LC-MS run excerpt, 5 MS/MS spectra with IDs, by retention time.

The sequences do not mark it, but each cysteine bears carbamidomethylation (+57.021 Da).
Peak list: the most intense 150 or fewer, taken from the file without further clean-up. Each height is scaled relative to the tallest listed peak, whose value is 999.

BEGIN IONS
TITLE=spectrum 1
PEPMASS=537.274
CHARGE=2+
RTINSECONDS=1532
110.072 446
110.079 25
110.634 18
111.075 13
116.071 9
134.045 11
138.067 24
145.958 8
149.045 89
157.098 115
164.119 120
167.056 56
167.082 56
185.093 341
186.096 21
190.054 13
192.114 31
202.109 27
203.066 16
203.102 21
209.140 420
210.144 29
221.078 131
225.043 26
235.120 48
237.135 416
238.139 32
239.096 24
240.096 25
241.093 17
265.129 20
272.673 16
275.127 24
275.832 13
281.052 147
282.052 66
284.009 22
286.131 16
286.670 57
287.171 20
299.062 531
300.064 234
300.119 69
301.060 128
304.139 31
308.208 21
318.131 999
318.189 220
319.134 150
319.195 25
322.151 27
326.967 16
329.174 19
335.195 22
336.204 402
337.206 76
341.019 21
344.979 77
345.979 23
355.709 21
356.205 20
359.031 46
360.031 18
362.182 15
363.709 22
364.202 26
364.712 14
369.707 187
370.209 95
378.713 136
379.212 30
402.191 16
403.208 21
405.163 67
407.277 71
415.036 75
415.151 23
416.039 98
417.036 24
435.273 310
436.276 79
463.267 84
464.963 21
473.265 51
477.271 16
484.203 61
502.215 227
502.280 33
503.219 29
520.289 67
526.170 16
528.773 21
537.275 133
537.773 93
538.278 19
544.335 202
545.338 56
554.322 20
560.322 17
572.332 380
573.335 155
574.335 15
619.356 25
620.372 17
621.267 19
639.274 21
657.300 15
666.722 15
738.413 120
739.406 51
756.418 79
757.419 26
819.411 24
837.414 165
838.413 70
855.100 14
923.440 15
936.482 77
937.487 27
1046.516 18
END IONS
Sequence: HVVVHPSPSD
Reliability: 0.99
Calculated mass: 1072.5302 Da; Protein: Ataxin-1 (ATXN1, P54253); Residues: 360-369
Interpreted peaks: 110.07 imm(H) | 111.08 imm(H) M+1 | 134.05 y1 | 157.10 int(PS-28) | 167.08 int(PS-18) | 185.09 int(PS) | 186.10 int(PS) M+1 | 203.07 y2-18 | 209.14 a2 | 210.14 a2 M+1 | 221.08 y2 | 235.12 int(HP) | 237.14 b2 | 238.14 b2 M+1 | 286.67 b5^2+ | 287.17 b5^2+ M+1 | 300.12 y3-18 | 304.14 int(HPS-18) | 308.21 a3 | 318.13 y3 | 319.13 y3 M+1 | 322.15 int(HPS) | 335.20 b6^2+ | 336.20 b3 | 337.21 b3 M+1 | 369.71 b7-18^2+ | 370.21 b7-18^2+ M+1 | 378.71 b7^2+ | 379.21 b7^2+ M+1 | 405.16 y4 | 407.28 a4 | 435.27 b4 | 436.28 b4 M+1 | 484.20 y5-18 | 502.22 y5 | 503.22 y5 M+1 | 537.28 parent^2+ | 537.77 parent^2+ M+1 | 538.28 parent^2+ M+2 | 544.34 a5 | 545.34 a5 M+1 | 554.32 b5-18 | 572.33 b5 | 573.34 b5 M+1 | 574.34 b5 M+2 | 621.27 y6-18 | 639.27 y6 | 738.41 b7-18 | 756.42 b7 | 757.42 b7 M+1 | 837.41 y8 | 838.41 y8 M+1 | 936.48 y9 | 937.49 y9 M+1

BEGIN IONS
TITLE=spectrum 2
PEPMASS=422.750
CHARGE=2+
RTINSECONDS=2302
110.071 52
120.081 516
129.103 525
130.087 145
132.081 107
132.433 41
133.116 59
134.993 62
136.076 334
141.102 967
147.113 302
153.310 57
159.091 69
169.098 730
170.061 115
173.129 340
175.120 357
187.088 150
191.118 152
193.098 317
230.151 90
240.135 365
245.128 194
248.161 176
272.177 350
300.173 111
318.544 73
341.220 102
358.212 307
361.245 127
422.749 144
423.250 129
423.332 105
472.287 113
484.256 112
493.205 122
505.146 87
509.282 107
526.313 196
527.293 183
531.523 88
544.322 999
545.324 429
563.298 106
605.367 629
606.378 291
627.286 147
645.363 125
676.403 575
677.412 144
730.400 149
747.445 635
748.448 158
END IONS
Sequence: PAAPFLTK
Reliability: 0.99
Calculated mass: 843.4854 Da; Protein: Ataxin-1 (ATXN1, P54253); Residues: 753-760
Interpreted peaks: 120.08 imm(F) | 129.10 y1-18 | 130.09 y1-17 | 141.10 a2 | 147.11 y1 | 169.10 b2 | 230.15 y2-18 | 240.14 b3 | 245.13 int(PF) | 248.16 y2 | 358.21 int(PFL) | 361.25 y3 | 422.75 parent^2+ | 423.25 parent^2+ M+1 | 484.26 b5 | 605.37 y5 | 676.40 y6 | 677.41 y6 M+1 | 747.45 y7 | 748.45 y7 M+1

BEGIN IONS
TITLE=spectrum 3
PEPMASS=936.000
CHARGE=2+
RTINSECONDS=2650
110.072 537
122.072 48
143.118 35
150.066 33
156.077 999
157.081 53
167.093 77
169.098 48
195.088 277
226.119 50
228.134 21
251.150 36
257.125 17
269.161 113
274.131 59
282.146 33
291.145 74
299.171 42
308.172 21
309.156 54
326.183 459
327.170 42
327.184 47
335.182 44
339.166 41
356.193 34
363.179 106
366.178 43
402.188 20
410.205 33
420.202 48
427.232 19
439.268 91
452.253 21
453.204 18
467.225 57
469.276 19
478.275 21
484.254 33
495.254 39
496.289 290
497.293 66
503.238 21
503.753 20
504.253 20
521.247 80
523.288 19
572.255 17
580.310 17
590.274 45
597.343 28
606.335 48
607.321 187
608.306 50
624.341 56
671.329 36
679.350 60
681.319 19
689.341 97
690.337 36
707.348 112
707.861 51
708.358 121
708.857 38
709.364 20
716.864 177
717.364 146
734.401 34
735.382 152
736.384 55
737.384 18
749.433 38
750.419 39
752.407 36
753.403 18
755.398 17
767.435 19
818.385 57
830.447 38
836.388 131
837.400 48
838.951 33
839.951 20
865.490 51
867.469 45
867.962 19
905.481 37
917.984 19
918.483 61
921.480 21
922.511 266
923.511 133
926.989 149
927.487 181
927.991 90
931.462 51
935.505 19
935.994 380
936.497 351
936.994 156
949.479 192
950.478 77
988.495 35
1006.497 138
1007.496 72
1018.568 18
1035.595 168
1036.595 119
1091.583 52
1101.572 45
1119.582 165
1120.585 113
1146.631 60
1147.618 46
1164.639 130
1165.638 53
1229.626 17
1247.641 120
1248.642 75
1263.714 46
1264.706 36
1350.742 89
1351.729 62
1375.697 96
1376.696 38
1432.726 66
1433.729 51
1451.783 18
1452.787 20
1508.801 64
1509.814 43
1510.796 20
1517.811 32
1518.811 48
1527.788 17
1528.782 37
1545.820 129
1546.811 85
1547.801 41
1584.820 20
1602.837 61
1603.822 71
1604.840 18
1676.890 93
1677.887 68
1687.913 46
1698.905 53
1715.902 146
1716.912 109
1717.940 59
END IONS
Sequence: HGPAGTSVELGLQQGIGLH
Reliability: 0.90
Calculated mass: 1869.9697 Da; Protein: Ataxin-1 (ATXN1, P54253); Residues: 60-78
Interpreted peaks: 110.07 imm(H) | 156.08 y1 | 157.08 y1 M+1 | 167.09 a2 | 169.10 int(PA) | 195.09 b2 | 226.12 int(GPA) | 228.13 int(GIG) | 251.15 y2-18 | 257.13 int(QQ) | 269.16 y2 | 274.13 b3-18 | 299.17 int(GLQ) | 308.17 y3-18 | 326.18 y3 | 327.18 y3 M+1 | 335.18 a4 | 356.19 int(QGIG) | 363.18 b4 | 402.19 b5-18 | 420.20 b5 | 427.23 int(GLQQ) | 439.27 y4 | 496.29 y5 | 497.29 y5 M+1 | 503.24 b6-18 | 503.75 b11^2+ | 504.25 b11^2+ M+1 | 521.25 b6 | 590.27 b7-18 | 607.32 y6-17 | 679.35 b14-18^2+ | 689.34 b8-18 | 707.35 b8 | 707.86 b15-18^2+ | 708.36 b15-17^2+ | 708.86 b15-17^2+ M+1 | 709.36 b15-17^2+ M+2 | 716.86 b15^2+ | 717.36 b15^2+ M+1 | 735.38 y7-17 | 736.38 y7-17 M+1 | 737.38 y7-17 M+2 | 752.41 y7 | 818.39 b9-18 | 830.45 y17-17^2+ | 836.39 b9 | 838.95 y17^2+ | 865.49 y8 | 867.47 y18^2+ | 905.48 y9-17 | 921.48 a10 | 922.51 y9 | 923.51 y9 M+1 | 926.99 parent-18^2+ | 927.49 parent-18^2+ M+1 | 927.99 parent-18^2+ M+2 | 931.46 b10-18 | 935.99 parent^2+ | 936.50 parent^2+ M+1 | 936.99 parent^2+ M+2 | 949.48 b10 | 950.48 b10 M+1 | 988.50 b11-18 | 1006.50 b11 | 1007.50 b11 M+1 | 1018.57 y10-17 | 1035.60 y10 | 1036.60 y10 M+1 | 1091.58 a12 | 1101.57 b12-18 | 1119.58 b12 | 1120.59 b12 M+1 | 1146.63 y11-18 | 1147.62 y11-17 | 1164.64 y11 | 1165.64 y11 M+1 | 1229.63 b13-18 | 1247.64 b13 | 1248.64 b13 M+1 | 1263.71 y12 | 1264.71 y12 M+1 | 1350.74 y13 | 1375.70 b14 | 1376.70 b14 M+1 | 1432.73 b15 | 1433.73 b15 M+1 | 1451.78 y14 | 1452.79 y14 M+1 | 1508.80 y15 | 1509.81 y15 M+1 | 1527.79 b16-18 | 1528.78 b16-17 | 1584.82 b17-18 | 1602.84 b17 | 1676.89 y17 | 1677.89 y17 M+1 | 1687.91 a18 | 1715.90 b18 | 1716.91 b18 M+1

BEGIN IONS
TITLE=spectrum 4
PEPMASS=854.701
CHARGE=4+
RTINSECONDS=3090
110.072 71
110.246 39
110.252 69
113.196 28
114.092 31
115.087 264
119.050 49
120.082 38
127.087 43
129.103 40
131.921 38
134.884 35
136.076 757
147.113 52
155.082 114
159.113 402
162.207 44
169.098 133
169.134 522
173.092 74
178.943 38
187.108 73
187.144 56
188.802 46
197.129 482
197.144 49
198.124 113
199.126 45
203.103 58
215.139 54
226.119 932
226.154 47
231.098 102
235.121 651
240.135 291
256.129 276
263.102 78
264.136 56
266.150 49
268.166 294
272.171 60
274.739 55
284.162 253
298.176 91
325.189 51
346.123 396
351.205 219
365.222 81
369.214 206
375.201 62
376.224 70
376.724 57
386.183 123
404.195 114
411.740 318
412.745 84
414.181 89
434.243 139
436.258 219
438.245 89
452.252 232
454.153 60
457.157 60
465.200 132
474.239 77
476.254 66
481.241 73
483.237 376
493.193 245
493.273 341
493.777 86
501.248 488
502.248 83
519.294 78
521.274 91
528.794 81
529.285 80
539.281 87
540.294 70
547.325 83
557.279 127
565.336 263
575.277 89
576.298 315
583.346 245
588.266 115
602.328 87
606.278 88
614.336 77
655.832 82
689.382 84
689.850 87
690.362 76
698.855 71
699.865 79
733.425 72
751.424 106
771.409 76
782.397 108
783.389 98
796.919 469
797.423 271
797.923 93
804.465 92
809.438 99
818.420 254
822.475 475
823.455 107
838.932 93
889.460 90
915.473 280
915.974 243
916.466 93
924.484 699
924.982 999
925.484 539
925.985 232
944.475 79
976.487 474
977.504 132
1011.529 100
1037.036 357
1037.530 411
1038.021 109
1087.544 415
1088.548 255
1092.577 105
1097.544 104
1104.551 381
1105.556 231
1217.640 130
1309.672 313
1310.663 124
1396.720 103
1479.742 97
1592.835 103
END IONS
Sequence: SVPVATTLPAAYATPQPGTPVSPVQYAHLPHTF
Reliability: 0.90
Calculated mass: 3414.7612 Da; Protein: Ataxin-1 (ATXN1, P54253); Residues: 95-127
Interpreted peaks: 110.07 imm(H) | 120.08 imm(F) | 136.08 imm(Y) | 159.11 a2 | 169.10 b2-18 | 187.11 b2 | 240.14 int(PAA) | 256.13 int(PGT) | 266.15 b3-18 | 268.17 int(PVA) | 284.16 b3 | 298.18 int(TPV) | 325.19 int(PVQ) | 365.22 b4-18 | 369.21 int(PVAT) | 386.18 y3-18 | 404.20 y3 | 436.26 b5-18 | 452.25 int(PGTPV) | 474.24 int(PAAYA) | 481.24 int(PQPGT) | 483.24 y4-18 | 501.25 y4 | 502.25 y4 M+1 | 539.28 int(PGTPVS) | 557.28 y9^2+ | 583.35 int(PVATTL) | 614.34 y5 | 689.85 y12-18^2+ | 698.86 y12^2+ | 796.92 y14^2+ | 797.42 y14^2+ M+1 | 797.92 y14^2+ M+2 | 838.93 y15-17^2+ | 915.47 y17-18^2+ | 915.97 y17-18^2+ M+1 | 924.48 y17^2+ | 924.98 y17^2+ M+1 | 925.48 y17^2+ M+2 | 925.99 y17^2+ M+3 | 1037.04 y19^2+ | 1037.53 y19^2+ M+1 | 1309.67 y11 | 1396.72 y12 | 1592.84 y14
Likely also present: TEDFIQSAEISNDLK (2+, m/z 855.42): 147.11 y1 | 231.10 b2 | 493.19 b4 | 576.30 y5 | 606.28 b5 | 689.38 y6 | 889.46 y8 | 1104.55 y10 | 1217.64 y11 | 1479.74 y13

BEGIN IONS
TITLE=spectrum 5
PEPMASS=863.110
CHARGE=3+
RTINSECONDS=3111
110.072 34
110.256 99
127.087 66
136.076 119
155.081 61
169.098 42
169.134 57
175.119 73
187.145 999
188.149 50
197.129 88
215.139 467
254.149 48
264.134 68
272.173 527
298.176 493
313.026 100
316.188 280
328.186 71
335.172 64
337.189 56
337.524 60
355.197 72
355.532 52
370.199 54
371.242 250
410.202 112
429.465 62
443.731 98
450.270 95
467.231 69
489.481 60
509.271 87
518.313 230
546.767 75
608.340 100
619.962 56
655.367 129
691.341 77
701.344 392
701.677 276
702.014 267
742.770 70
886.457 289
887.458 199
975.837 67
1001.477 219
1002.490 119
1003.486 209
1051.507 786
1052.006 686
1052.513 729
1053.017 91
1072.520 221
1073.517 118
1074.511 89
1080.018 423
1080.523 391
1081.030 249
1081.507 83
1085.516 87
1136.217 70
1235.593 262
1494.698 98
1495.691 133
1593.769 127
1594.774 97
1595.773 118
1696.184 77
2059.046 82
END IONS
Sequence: TLTLGPPSQVVMQYADSGSHFVPR
Reliability: 0.99
Calculated mass: 2586.2901 Da; Protein: Ataxin-1 (ATXN1, P54253); Residues: 280-303
Interpreted peaks: 110.07 imm(H) | 127.09 int(GP-28) | 136.08 imm(Y) | 155.08 int(GP) | 175.12 y1 | 187.15 a2 | 188.15 a2 M+1 | 197.13 b2-18 | 215.14 b2 | 272.17 y2 | 298.18 b3-18 | 316.19 b3 | 328.19 y5^2+ | 371.24 y3 | 410.20 int(PPSQ) | 443.73 y8^2+ | 509.27 int(PPSQV) | 518.31 y4 | 608.34 int(PPSQVV) | 655.37 y5 | 886.46 y8 | 887.46 y8 M+1 | 1001.48 y9 | 1051.51 y19^2+ | 1052.01 y19^2+ M+1 | 1052.51 y19^2+ M+2 | 1053.02 y19^2+ M+3 | 1072.52 y10 | 1073.52 y10 M+1 | 1080.02 y20^2+ | 1080.52 y20^2+ M+1 | 1081.03 y20^2+ M+2 | 1235.59 y11 | 1494.70 y13 | 1495.69 y13 M+1 | 1593.77 y14 | 1594.77 y14 M+1 | 1595.77 y14 M+2

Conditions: Sample from Homo sapiens. Dissociation method: HCD.